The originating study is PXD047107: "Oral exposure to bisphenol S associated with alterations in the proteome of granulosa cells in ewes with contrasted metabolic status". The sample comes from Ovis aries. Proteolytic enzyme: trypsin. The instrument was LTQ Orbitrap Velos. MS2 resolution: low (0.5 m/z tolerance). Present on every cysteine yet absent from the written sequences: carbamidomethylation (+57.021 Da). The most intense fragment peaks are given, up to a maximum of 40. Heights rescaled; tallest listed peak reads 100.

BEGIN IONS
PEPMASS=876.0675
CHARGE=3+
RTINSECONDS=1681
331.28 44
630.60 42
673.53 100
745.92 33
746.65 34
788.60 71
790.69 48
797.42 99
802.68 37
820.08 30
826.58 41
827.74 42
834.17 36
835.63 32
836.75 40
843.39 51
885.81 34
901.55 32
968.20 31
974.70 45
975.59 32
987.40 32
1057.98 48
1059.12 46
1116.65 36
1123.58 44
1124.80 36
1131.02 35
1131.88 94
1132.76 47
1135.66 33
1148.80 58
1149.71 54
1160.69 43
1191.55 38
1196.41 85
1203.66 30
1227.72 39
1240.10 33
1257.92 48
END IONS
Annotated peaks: -
Proposed sequence: unknown
Observed mass: 2625.181 Da